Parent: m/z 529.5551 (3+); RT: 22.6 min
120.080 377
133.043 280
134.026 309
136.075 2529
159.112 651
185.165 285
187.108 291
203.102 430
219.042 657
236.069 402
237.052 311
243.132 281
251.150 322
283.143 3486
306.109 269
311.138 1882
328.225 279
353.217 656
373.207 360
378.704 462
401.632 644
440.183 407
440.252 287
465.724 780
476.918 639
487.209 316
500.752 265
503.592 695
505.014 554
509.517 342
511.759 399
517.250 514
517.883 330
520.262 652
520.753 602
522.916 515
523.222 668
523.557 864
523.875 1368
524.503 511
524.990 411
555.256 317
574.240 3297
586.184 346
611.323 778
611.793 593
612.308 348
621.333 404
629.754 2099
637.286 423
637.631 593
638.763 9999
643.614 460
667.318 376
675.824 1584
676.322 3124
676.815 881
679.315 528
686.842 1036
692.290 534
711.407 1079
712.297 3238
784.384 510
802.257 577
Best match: YFESSGMTEHQDR
How sure: high
Formula: C66H95N19O25S | Monoisotopic mass: 1585.6467 Da | Bond coverage: 5 of 12 | Observed mass: 1585.643 Da | Order not shown by the fragments: G6-E9, H10-R13
Assignments: imm(F) at 120.080, imm(Y) at 136.075, a2 at 283.143, b2 at 311.138, b3 at 440.183, y8 2+ at 487.209, p-H2O 3+ at 523.557, p-NH3 3+ at 523.875, y4 at 555.256, y10 2+ at 574.240, y11-H2O 2+ at 629.754, y11 2+ at 638.763, y12 2+ at 712.297

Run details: Conditions of this sample: run type: standard. Fragmentation technique: HCD. The peptides are synthetic standards.